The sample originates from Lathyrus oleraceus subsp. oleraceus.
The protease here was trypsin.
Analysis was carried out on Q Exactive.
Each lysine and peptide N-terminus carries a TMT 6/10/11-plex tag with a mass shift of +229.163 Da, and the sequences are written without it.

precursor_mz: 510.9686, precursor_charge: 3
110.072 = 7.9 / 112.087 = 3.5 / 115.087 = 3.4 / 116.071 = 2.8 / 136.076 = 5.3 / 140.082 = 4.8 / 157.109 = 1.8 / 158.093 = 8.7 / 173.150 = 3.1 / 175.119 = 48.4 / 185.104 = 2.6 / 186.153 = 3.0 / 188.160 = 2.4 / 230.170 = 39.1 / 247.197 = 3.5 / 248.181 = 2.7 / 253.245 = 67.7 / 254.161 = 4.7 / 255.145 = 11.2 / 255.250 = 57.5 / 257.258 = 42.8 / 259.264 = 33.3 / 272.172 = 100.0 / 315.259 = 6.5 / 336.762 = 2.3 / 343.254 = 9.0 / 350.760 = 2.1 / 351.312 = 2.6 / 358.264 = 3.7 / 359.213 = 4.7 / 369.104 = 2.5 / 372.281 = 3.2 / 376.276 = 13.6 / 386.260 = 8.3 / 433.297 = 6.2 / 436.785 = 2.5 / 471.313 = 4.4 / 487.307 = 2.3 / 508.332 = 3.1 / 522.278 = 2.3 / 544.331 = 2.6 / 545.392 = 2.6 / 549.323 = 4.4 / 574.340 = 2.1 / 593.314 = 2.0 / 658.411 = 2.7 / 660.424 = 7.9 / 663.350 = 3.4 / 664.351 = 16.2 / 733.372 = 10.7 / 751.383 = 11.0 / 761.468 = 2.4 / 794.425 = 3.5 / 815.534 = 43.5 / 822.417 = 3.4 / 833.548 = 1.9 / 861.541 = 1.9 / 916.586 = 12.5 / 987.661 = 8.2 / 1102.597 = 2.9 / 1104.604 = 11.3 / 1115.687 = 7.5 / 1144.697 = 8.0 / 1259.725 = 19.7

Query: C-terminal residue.
Residue: arginine (R).

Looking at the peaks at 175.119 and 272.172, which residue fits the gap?
The interval measures 97.053 and matches proline (P), residue mass 97.053.

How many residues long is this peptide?
Length: 9 residues.

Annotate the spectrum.
mz,ion
112.087,imm. R-NH3
157.109,y1-H2O
158.093,y1-NH3
175.119,y1
230.170,whole tag
254.161,y2-H2O
255.145,y2-NH3
272.172,y2
315.259,a1
343.254,b1
350.760,b2²⁺
508.332,b5²⁺
574.340,int. KDT
815.534,b3
916.586,b4
1144.697,b6
1259.725,b7

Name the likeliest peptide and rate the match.
IKDTVEDPR, 99%

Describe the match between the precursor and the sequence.
+1.3 ppm, based on a calculated m/z of 510.9679.